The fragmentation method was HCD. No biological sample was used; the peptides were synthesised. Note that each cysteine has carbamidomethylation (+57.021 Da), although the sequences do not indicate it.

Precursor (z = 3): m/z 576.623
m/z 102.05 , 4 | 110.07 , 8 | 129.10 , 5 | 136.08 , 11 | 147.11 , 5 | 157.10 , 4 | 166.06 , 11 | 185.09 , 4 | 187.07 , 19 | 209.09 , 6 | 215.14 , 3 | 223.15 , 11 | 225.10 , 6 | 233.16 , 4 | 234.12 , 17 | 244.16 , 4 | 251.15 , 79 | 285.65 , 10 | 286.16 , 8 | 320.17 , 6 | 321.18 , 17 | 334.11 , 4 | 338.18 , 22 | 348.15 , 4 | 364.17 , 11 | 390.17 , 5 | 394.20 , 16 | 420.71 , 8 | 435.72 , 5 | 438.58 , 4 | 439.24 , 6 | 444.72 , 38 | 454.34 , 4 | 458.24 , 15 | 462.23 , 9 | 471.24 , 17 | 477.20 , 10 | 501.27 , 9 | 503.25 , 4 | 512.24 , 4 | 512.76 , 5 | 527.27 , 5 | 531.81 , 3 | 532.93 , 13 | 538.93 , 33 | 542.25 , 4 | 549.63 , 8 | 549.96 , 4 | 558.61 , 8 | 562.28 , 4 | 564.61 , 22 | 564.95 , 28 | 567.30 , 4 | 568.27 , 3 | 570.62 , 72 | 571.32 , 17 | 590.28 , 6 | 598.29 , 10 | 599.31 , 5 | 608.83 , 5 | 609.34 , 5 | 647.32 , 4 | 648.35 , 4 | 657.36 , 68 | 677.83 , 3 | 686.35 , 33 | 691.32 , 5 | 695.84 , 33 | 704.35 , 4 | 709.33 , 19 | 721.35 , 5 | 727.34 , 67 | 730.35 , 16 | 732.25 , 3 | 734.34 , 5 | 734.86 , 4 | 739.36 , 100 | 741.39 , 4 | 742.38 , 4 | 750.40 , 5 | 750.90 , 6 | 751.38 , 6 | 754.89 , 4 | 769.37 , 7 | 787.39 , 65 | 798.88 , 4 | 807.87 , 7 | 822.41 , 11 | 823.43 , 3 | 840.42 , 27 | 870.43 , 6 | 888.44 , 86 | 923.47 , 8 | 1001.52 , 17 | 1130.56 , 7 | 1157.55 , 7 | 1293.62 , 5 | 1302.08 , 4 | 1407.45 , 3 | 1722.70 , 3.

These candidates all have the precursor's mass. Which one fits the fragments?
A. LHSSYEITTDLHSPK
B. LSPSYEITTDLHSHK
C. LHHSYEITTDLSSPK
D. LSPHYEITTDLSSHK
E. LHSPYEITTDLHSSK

E - LHSPYEITTDLHSSK.

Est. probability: 0.99
Fragment assignments: imm. E = 102.05 | imm. H = 110.07 | y1-H2O = 129.10 | imm. Y = 136.08 | y1 = 147.11 | SP-CO internal = 157.10 | SP internal = 185.09 | IT internal = 215.14 | a2 = 223.15 | HS internal = 225.10 | b2 = 251.15 | y5^2+ = 286.16 | b3-H2O = 320.17 | y3 = 321.18 | b3 = 338.18 | SPY internal = 348.15 | b6^2+ = 364.17 | y7^2+ = 394.20 | b7^2+ = 420.71 | y8-H2O^2+ = 435.72 | y8^2+ = 444.72 | y4 = 458.24 | b8-H2O^2+ = 462.23 | b8^2+ = 471.24 | SPYE internal = 477.20 | y9^2+ = 501.27 | PYEI internal = 503.25 | b9-H2O^2+ = 512.76 | y14^3+ = 538.93 | precursor-H2O^3+ = 570.62 | y5 = 571.32 | b5 = 598.29 | y11^2+ = 647.32 | y6 = 686.35 | y12^2+ = 695.84 | b12^2+ = 704.35 | b6-H2O = 709.33 | b6 = 727.34 | y13-H2O^2+ = 730.35 | y13^2+ = 739.36 | y7-H2O = 769.37 | y7 = 787.39 | y14-H2O^2+ = 798.88 | b7-H2O = 822.41 | b7 = 840.42 | y8-H2O = 870.43 | y8 = 888.44 | b8-H2O = 923.47 | y9 = 1001.52 | y10 = 1130.56 | b10 = 1157.55 | y11 = 1293.62